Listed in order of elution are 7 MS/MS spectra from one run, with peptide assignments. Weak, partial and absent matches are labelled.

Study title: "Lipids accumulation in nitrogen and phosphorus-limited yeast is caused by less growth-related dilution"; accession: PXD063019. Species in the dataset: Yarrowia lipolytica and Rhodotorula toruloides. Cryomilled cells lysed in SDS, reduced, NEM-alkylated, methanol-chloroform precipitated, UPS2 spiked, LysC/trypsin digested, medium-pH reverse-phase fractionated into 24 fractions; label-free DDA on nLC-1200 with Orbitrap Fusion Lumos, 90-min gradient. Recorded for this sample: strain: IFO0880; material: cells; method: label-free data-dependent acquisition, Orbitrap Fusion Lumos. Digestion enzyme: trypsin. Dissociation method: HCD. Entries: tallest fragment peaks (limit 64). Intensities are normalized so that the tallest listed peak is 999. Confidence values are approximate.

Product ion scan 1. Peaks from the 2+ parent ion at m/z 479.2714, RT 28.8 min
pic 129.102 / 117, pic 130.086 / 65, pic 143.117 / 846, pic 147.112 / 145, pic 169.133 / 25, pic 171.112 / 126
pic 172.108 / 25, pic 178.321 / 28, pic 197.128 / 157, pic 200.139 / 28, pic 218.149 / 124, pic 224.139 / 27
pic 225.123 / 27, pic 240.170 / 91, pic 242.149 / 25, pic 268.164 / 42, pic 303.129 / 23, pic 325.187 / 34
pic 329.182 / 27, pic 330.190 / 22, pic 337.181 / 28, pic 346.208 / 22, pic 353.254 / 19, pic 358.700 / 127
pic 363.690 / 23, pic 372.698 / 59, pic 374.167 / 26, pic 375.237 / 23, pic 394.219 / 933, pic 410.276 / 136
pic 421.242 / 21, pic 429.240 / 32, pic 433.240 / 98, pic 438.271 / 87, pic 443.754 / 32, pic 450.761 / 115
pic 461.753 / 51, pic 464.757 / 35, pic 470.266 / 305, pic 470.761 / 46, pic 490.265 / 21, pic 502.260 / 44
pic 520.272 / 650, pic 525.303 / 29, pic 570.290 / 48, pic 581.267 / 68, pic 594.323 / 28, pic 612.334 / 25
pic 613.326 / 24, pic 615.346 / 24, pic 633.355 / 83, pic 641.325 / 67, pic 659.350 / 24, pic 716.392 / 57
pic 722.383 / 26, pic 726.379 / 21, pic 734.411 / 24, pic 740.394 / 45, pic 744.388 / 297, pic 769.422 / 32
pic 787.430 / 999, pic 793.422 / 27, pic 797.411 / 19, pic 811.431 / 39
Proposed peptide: GLAT(-18.01)ISSQAK
Confidence: 90%
Peaks accounted for: 787.430 y8+; 394.219 y8++; 143.117 a2+; 520.272 y5+; 470.266 precursor-H2O++; 197.128 internal-T(-18.01)I; 147.112 y1+; 410.276 a5+; 358.700 y7++; 171.112 b2+; 218.149 y2+; 129.102 y1-H2O+; 450.761 y9++; 433.240 y4+; 438.271 b5+; 633.355 y6+; 130.086 y1-NH3+; 716.392 y7+; 470.761 precursor-NH3++; 740.394 b8+; 502.260 y5-H2O+; 268.164 internal-LAT(-18.01); 811.431 b9+; 325.187 b4+; 769.422 y8-H2O+; 525.303 b6+; 200.139 y2-H2O+; 594.323 b7-H2O+; 329.182 y3-NH3+; 224.139 b3-H2O+; 793.422 b9-H2O+; 722.383 b8-H2O+; 374.167 internal-SSQA; 169.133 internal-T(-18.01)I-CO; 242.149 b3+; 612.334 b7+; 615.346 y6-H2O+; 303.129 internal-SSQ; 346.208 y3+

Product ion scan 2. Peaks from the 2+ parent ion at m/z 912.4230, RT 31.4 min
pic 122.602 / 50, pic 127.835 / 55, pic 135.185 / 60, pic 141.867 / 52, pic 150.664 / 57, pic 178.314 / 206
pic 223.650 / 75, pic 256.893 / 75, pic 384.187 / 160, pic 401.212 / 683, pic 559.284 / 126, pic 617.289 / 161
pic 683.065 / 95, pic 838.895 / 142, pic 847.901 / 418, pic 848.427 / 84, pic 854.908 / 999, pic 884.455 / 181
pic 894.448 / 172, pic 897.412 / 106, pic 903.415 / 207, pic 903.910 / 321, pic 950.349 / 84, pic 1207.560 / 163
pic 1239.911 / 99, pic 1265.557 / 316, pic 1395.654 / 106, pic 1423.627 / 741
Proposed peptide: DSLSRPSTYAESEPRE
Confidence: 90%
Peaks accounted for: 854.908 y15++; 1423.627 b13+; 401.212 y3+; 903.910 precursor-NH3++; 1265.557 y11+; 903.415 precursor-H2O++; 1207.560 b11+; 617.289 y5+; 384.187 y3-NH3+; 838.895 b15++; 559.284 b5+

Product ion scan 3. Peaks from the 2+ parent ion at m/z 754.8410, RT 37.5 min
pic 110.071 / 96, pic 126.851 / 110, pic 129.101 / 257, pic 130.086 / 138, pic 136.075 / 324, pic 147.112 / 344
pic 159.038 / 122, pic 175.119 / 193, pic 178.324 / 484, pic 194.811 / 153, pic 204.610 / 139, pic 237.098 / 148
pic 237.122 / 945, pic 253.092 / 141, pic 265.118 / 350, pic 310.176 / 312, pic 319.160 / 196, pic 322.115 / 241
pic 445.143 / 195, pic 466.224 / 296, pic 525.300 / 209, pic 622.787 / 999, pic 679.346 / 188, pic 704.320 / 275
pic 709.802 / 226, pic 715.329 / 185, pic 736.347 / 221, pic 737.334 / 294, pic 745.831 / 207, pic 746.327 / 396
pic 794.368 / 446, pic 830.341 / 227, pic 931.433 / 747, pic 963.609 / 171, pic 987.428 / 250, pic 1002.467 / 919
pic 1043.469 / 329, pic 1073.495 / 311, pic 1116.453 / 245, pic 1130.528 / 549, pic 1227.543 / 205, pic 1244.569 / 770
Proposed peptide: TYNGAAHDVNFGDK
Confidence: 99%
Peaks accounted for: 622.787 y12++; 237.122 a2+; 1002.467 y9+; 1244.569 y12+; 931.433 y8+; 1130.528 y11+; 794.368 y7+; 746.327 precursor-NH3++; 265.118 b2+; 147.112 y1+; 1043.469 b10+; 136.075 imm. Y; 1073.495 y10+; 466.224 y4+; 704.320 y13++; 129.101 y1-H2O+; 830.341 b8+; 745.831 precursor-H2O++; 1227.543 y12-NH3+; 319.160 y3+; 679.346 y6+; 715.329 b7+; 253.092 internal-HD; 130.086 y1-NH3+; 110.071 imm. H

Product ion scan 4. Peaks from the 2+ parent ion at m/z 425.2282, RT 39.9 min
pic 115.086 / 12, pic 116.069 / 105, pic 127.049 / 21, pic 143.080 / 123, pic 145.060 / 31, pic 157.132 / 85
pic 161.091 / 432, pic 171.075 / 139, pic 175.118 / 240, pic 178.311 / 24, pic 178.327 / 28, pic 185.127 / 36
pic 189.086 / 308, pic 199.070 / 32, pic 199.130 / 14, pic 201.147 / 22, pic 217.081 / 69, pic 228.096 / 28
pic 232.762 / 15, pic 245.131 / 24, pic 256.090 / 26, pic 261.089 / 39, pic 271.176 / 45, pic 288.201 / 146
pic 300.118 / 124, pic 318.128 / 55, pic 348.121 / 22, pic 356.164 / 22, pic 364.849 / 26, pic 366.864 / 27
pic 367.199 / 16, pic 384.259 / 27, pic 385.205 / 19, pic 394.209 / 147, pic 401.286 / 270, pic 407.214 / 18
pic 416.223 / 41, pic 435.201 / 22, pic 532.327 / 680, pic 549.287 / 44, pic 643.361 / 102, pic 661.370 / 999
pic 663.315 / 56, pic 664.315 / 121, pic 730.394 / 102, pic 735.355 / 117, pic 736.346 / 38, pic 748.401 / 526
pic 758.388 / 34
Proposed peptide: TSEMLLR
Confidence: 99%
Peaks accounted for: 661.370 y5+; 532.327 y4+; 748.401 y6+; 161.091 a2+; 189.086 b2+; 401.286 y3+; 175.118 y1+; 288.201 y2+; 171.075 b2-H2O+; 300.118 b3-H2O+; 730.394 y6-H2O+; 643.361 y5-H2O+; 217.081 internal-SE; 318.128 b3+; 271.176 y2-NH3+; 416.223 precursor-H2O++; 261.089 internal-EM; 199.070 internal-SE-H2O; 384.259 y3-NH3+; 245.131 internal-ML; 348.121 internal-SEM

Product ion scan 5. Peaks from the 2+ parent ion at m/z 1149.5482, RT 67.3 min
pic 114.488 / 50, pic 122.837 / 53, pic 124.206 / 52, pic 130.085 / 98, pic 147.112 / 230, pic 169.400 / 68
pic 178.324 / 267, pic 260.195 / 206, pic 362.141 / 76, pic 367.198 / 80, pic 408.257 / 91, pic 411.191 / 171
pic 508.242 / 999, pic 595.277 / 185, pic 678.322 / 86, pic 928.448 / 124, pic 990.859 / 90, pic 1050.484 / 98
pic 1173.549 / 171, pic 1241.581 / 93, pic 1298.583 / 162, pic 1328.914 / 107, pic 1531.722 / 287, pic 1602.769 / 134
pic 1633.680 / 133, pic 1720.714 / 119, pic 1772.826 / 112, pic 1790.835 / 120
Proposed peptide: ADNYLTHLSSASSLAATSPC(+47.98)LK
Confidence: 40%
Peaks accounted for: 508.242 y4+; 1531.722 b15+; 147.112 y1+; 260.195 y2+; 595.277 y5+; 411.191 y3+; 1173.549 b11+; 1602.769 b16+; 928.448 b8+; 1790.835 b18+; 1772.826 b18-H2O+; 130.085 y1-NH3+

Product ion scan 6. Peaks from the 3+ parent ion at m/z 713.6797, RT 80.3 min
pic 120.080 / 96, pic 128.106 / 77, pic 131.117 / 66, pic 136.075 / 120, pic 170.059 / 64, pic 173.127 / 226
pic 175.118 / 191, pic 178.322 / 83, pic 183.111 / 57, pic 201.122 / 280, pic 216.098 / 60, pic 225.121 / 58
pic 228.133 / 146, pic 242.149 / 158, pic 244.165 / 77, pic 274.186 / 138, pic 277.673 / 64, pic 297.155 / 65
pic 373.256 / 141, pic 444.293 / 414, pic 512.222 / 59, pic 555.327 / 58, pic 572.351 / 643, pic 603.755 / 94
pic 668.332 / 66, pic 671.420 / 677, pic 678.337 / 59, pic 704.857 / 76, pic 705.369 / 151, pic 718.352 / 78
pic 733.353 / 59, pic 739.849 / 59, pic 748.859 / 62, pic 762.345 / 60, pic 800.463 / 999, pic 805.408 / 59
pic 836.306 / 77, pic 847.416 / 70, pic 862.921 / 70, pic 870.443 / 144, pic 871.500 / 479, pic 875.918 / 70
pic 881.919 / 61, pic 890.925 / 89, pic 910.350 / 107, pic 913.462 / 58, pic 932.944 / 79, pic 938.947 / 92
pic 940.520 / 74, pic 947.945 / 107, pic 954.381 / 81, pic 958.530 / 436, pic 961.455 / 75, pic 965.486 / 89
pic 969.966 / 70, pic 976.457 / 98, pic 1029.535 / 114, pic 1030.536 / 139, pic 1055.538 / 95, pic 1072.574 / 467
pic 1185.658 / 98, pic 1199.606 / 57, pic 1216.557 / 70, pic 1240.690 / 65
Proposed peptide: VTNTDISAVINSAEVQAVVR, carrying an iron(III) ion in place of three protons (+52.911 Da) at an undetermined site
Confidence: 90%
Peaks accounted for: 800.463 y7+; 671.420 y6+; 572.351 y5+; 871.500 y8+; 1072.574 y10+; 958.530 y9+; 444.293 y4+; 201.122 b2+; 173.127 a2+; 175.118 y1+; 228.133 internal-IN; 373.256 y3+; 274.186 y2+; 1185.658 y11+; 1055.538 y10-NH3+; 954.381 b9+; 940.520 y9-H2O+; 969.966 y18++; 297.155 b3-H2O+; 216.098 internal-TN; 555.327 y5-NH3+; 183.111 b2-H2O+

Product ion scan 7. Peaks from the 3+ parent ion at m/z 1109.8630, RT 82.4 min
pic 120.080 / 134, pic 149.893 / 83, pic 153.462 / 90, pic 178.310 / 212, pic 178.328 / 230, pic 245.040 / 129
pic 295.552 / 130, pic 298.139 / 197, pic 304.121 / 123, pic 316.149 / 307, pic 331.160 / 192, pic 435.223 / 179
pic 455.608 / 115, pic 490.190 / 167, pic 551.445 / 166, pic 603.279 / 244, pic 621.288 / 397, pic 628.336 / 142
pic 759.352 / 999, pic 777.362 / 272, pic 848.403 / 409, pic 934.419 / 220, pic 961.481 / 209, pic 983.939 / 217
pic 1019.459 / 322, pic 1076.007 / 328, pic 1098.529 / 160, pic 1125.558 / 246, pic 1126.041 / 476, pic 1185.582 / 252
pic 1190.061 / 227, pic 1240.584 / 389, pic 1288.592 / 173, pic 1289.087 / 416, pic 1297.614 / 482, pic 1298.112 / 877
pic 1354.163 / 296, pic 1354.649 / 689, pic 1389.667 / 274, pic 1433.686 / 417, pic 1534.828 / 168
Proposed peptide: LSDFSALNTEVLAVSTDSEYSHLAW(+15.99)ANTNR
Confidence: 70%
Peaks accounted for: 759.352 y6-H2O+; 1298.112 y23++ iso1; 1297.614 y23++; 1289.087 y23-NH3++; 848.403 b8+; 621.288 b6+; 1240.584 b23++; 1076.007 y19++; 1019.459 y18++; 316.149 b3+; 1354.163 y24++; 1389.667 y25++; 777.362 y6+; 1185.582 y10+; 1125.558 y20++; 603.279 b6-H2O+; 1190.061 y21++; 934.419 y16++; 983.939 y17++; 961.481 y8+; 298.139 b3-H2O+; 1288.592 y23-H2O++; 1098.529 y9+; 120.080 imm. F